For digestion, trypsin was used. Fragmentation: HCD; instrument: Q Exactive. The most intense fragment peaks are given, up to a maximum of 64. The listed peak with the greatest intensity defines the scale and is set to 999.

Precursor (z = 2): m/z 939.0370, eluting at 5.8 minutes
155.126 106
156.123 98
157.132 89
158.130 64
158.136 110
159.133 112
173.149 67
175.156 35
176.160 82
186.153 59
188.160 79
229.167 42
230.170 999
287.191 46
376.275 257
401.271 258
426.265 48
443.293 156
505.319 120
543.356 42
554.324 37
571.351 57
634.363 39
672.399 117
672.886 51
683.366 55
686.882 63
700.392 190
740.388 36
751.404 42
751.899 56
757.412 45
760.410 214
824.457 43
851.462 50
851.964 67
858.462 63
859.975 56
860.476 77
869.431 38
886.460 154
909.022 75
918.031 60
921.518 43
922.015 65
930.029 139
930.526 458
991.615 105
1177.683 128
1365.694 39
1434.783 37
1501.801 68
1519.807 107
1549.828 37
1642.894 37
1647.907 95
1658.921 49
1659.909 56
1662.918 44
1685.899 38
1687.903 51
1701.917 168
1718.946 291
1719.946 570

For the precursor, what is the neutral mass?
In daltons, 1876.059, from (m/z − 1.00728) × 2.

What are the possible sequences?
(+229.16)-GRQEGEK(+229.16)EEK(+229.16)
Match confidence: almost certain, 99%

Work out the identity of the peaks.
230.170 [tag ion], 287.191 [b1], 376.275 [y1], 426.265 [b2-NH3], 443.293 [b2], 505.319 [y2], 543.356 [a3], 554.324 [b3-NH3], 571.351 [b3], 634.363 [y3], 672.399 [a4], 683.366 [b4-NH3], 686.882 [b8++], 700.392 [b4], 740.388 [b5-NH3], 751.404 [b9++], 751.899 [b9++ isotope], 757.412 [b5], 858.462 [a6], 869.431 [b6-NH3], 886.460 [b6], 930.029 [p-H2O++], 930.526 [p-NH3++], 991.615 [y4], 1177.683 [y6], 1434.783 [y8], 1501.801 [b9]

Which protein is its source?
Convicilin (CVCA, P13915, Pisum sativum), residues 45 to 54 (not unique: other genes encoding it, 5).

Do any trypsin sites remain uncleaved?
2 altogether: after R2 and K7.

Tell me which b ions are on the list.
b1, b2, b3, b4, b5, b6, b8 and b9.

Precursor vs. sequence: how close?
The calculated m/z equals 939.0384; accordingly, the error equals -1.5 ppm.